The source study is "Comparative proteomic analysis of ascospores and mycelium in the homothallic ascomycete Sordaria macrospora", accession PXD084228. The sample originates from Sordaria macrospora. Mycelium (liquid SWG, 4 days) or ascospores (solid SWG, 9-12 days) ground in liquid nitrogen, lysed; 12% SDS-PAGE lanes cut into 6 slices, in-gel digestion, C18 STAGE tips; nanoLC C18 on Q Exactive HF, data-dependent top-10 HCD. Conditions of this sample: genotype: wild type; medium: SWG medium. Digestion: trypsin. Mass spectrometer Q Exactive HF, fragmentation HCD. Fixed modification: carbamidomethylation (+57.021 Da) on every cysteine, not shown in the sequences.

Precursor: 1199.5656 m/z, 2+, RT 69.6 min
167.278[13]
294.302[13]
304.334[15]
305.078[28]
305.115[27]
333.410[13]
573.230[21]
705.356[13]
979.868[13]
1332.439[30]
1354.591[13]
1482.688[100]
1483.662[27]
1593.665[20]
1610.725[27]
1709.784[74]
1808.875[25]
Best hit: ANAGEFVVQGADCVQFWTGSVR (confidence 0.60)
Precursor neutral mass: 2397.117 Da
Peak identities: b6-NH3 at 573.230; y6 at 705.356; y11 at 1354.591; y13 at 1482.688; y14 at 1610.725; y15 at 1709.784; y16 at 1808.875